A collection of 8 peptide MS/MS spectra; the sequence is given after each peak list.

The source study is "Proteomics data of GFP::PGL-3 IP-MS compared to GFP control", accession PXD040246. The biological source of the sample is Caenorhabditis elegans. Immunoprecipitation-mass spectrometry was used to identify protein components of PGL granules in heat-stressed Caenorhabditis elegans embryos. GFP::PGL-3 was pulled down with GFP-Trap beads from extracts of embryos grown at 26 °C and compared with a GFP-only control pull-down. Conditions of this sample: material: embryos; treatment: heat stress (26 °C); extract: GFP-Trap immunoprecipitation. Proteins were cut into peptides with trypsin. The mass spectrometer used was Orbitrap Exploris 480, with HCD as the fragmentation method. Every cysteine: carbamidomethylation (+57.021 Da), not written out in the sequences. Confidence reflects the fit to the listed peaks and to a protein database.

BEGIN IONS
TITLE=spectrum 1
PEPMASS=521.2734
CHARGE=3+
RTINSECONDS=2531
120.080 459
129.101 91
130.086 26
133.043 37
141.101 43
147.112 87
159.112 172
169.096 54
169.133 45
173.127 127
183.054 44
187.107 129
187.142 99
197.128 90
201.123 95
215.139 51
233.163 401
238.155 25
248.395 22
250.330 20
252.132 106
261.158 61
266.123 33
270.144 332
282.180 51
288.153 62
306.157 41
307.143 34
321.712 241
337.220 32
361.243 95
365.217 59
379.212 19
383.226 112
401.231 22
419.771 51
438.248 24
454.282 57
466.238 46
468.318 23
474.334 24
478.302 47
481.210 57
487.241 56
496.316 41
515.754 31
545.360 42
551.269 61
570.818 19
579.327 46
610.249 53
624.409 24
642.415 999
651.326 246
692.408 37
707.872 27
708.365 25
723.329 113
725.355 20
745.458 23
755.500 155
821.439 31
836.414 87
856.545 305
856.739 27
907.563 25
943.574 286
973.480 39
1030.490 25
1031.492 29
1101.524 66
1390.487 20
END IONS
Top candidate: FISLAGHILESSCK
How sure: almost certain, 99%
Other possibilities: none close
Bond coverage: 11 of 13
Protein match: TIP41-like protein (C02C2.6, P34274)
Stretches of unproven order: S3-L4
Marked peaks:
147.112	y1
307.143	y2
481.210	y4
610.249	y5
723.329	y6
836.414	y7
973.480	y8
487.241	y8++
1030.490	y9
515.754	y9++
1101.524	y10
551.269	y10++
651.326	y12++
707.872	y13++
261.158	b2
708.365	b13++
129.101	y1-H2O
130.086	y1-NH3
233.163	a2
266.123	internal AGH
120.080	Imm-F
133.043	Imm-C(cam)
1031.492	y9 isotope

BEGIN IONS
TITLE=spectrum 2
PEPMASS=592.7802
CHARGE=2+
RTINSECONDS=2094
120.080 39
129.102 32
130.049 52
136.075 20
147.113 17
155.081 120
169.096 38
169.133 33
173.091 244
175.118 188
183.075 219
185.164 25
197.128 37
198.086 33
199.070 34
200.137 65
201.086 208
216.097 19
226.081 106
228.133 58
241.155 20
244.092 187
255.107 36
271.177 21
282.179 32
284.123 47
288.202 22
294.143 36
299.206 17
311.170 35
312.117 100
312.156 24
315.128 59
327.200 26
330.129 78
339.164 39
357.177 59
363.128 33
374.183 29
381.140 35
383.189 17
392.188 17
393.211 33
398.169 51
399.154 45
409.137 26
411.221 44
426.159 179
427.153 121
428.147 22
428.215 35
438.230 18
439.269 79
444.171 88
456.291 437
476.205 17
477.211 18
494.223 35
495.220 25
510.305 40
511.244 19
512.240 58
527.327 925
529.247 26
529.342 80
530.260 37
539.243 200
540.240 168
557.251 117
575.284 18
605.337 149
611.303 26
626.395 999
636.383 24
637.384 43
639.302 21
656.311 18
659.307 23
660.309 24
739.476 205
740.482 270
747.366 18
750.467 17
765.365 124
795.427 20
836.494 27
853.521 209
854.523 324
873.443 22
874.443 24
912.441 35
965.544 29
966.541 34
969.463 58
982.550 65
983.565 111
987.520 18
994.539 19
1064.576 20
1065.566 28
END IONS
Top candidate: GGTGFCPYGLR
How sure: highly likely, 90%
Other possibilities: none close
Bond coverage: 6 of 10
Protein match: Zinc finger protein mex-5 (mex-5, Q9XUB2)
Stretches of unproven order: G1-T3, P7-G9
Marked peaks:
175.118	y1
288.202	y2
605.337	y5
765.365	y6
383.189	y6++
912.441	y7
969.463	y8
216.097	b3
271.177	y2-NH3
198.086	b3-H2O
255.107	b4-H2O
120.080	Imm-F
136.075	Imm-Y

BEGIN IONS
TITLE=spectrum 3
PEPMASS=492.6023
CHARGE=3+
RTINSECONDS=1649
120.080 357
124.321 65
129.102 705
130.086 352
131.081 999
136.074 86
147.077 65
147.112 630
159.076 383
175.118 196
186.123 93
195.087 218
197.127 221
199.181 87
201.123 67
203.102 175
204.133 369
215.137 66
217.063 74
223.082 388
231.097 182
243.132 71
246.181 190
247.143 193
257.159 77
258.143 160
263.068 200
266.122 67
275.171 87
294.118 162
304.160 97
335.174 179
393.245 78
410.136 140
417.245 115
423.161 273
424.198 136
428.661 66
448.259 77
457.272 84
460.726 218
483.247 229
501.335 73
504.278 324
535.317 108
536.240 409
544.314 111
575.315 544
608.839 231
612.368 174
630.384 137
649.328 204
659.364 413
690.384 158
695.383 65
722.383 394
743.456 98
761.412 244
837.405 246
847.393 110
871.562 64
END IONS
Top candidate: SATEESKIELLQK
How sure: almost certain, 99%
Other possibilities: none close
Bond coverage: 9 of 12
Protein match: GRIP domain-containing protein (sql-1, D0Z5P0)
Stretches of unproven order: S1-A2, E5-S6
Marked peaks:
147.112	y1
275.171	y2
501.335	y4
630.384	y5
743.456	y6
871.562	y7
544.314	y9++
608.839	y10++
659.364	y11++
159.076	b2
129.102	y1-H2O
130.086	y1-NH3
257.159	y2-H2O
258.143	y2-NH3
612.368	y5-H2O
535.317	y9-H2O++
131.081	a2

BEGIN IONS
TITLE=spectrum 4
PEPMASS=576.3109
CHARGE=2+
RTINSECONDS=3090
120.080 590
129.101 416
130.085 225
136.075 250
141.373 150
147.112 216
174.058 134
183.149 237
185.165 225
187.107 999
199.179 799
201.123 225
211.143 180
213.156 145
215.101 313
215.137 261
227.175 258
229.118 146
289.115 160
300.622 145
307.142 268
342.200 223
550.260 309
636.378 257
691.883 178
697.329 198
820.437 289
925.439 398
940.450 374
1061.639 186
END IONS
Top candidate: LLDIFSGVCK
How sure: almost certain, 99%
Other possibilities: none close
Bond coverage: 6 of 9
Protein match: Nuclear Hormone Receptor family (nhr-78, Q20097)
Stretches of unproven order: S6-V8
Marked peaks:
147.112	y1
307.142	y2
550.260	y5
697.329	y6
925.439	y8
227.175	b2
342.200	b3
129.101	y1-H2O
130.085	y1-NH3
199.179	a2
120.080	Imm-F

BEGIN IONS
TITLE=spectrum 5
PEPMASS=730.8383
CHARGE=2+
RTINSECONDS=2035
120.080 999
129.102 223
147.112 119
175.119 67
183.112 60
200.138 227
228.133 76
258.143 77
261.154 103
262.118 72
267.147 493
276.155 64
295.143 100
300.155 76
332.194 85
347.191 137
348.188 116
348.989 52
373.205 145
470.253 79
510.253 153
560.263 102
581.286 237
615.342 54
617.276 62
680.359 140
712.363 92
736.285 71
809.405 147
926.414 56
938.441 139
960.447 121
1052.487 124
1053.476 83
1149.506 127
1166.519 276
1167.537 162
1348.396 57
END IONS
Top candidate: FFNNEEVAYAEK
How sure: almost certain, 99%
Other possibilities: none close
Bond coverage: 10 of 11
Protein match: Bromodomain adjacent to zinc finger domain protein 1A (athp-2, Q9N5L9)
Stretches of unproven order: none
Marked peaks:
147.112	y1
276.155	y2
347.191	y3
510.253	y4
581.286	y5
680.359	y6
809.405	y7
938.441	y8
1052.487	y9
1166.519	y10
295.143	b2
129.102	y1-H2O
258.143	y2-H2O
1149.506	y10-NH3
267.147	a2
262.118	internal FN
300.155	internal EVA
120.080	Imm-F

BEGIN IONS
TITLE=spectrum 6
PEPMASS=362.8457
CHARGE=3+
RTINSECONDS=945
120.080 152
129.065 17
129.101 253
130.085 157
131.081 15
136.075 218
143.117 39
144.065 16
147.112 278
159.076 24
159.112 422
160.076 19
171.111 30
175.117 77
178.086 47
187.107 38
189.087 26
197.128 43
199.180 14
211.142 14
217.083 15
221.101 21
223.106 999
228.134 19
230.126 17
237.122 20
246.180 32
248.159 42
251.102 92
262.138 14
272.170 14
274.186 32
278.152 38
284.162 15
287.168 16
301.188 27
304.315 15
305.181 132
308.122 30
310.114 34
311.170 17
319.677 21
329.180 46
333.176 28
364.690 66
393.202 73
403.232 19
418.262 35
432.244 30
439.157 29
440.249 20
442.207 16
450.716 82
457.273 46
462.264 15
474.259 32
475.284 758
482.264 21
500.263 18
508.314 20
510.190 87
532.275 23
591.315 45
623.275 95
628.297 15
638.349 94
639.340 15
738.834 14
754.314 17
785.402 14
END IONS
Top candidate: SVDGHEALMK
How sure: almost certain, 99%
Other possibilities: none close
Bond coverage: 6 of 9
Protein match: COP9 signalosome complex subunit 5 (csn-5, P91001)
Stretches of unproven order: S1-V2, E6-L8
Marked peaks:
147.112	y1
278.152	y2
591.315	y5
364.690	y6++
785.402	y7
393.202	y7++
450.716	y8++
187.107	b2
129.101	y1-H2O
130.085	y1-NH3
159.112	a2
310.114	internal DGH
439.157	internal DGHE

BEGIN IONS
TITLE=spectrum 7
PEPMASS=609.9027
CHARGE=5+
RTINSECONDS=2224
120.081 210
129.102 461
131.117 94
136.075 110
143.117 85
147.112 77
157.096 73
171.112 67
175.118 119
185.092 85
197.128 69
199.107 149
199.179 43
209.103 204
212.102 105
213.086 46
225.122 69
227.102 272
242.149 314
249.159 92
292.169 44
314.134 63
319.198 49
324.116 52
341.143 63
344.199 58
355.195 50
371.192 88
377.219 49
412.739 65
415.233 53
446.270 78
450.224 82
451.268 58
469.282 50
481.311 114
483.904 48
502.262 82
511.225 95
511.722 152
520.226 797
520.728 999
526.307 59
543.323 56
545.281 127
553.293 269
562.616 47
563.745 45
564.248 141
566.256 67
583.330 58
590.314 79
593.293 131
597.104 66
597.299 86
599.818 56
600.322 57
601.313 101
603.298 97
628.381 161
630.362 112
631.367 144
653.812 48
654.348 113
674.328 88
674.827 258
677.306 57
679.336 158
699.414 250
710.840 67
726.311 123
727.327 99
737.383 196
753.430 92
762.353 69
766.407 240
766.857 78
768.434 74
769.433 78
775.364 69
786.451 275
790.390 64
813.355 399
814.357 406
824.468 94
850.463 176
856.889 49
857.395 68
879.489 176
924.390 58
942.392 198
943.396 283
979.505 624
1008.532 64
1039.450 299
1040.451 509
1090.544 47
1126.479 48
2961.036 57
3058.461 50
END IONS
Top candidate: AHIEDLLAEHKEEM(ox)NAM(ox)NLAVAHSLAR
How sure: highly likely, 90%
Other possibilities: none close
Bond coverage: 11 of 26
Protein match: Nop domain-containing protein (nol-58, O45012)
Stretches of unproven order: A1-H2, I3-D5, L7-A16, V21-A22, S24-A26
Marked peaks:
175.118	y1
446.270	y4
583.330	y5
292.169	y5++
753.430	y7
377.219	y7++
824.468	y8
412.739	y8++
469.282	y9++
526.307	y10++
599.818	y11++
209.103	b2
566.256	b5
679.336	b6
597.104	precursor-CH4SO^5
597.299	precursor-CH4SO^5 isotope
600.322	y11++ isotope

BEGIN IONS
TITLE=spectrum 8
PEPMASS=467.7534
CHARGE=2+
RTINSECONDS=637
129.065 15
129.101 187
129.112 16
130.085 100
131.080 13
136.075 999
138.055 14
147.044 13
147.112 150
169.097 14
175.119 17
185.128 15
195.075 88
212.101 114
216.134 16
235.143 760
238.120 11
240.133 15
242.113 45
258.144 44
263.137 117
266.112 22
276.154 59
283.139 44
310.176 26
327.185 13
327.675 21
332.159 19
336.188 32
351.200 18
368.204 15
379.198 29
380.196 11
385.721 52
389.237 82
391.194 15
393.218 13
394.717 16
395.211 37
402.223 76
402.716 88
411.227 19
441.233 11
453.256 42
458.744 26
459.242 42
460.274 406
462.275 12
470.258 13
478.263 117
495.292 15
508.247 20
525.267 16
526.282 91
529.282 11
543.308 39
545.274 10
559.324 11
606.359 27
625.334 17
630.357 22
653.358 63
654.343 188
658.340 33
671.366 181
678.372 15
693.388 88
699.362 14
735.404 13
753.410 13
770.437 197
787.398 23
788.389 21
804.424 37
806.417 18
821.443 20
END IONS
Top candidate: (ac)-AQSKPAYK
How sure: almost certain, 99%
Other possibilities: none close
Bond coverage: 6 of 7
Protein match: Adenosylhomocysteinase (ahcy-1, P27604)
Stretches of unproven order: P5-A6
Marked peaks:
147.112	y1
310.176	y2
478.263	y4
606.359	y5
693.388	y6
821.443	y7
411.227	y7++
242.113	b2
625.334	b6
788.389	b7
129.101	y1-H2O
130.085	y1-NH3
804.424	y7-NH3
402.223	y7-H2O++
402.716	y7-NH3++
458.744	precursor-H2O++
459.242	precursor-NH3++
332.159	internal PAY
136.075	Imm-Y